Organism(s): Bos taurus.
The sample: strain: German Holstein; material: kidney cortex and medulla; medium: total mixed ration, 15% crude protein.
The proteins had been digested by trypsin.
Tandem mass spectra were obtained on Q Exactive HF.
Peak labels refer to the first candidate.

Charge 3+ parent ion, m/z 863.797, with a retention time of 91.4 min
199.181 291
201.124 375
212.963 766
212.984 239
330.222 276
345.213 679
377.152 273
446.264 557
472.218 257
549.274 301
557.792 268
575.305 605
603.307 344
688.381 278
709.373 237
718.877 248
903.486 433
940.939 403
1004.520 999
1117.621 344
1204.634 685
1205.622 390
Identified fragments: 345.21 y3, 446.26 y4, 575.31 y5, 688.38 y6, 903.49 y8, 1004.52 y9, 1117.62 y10, 1204.63 y11, 603.31 b6, 472.22 b5-H2O, 201.12 IS internal
Ranked matches: {"FGGIDILVNNASAISLTNTLETPTK": "90%"}
Mods: none | Elemental formula: C114H189N29O39 | Calculated monoisotopic mass: 2588.3697 Da | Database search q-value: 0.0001 | Neutral mass: 2588.369 Da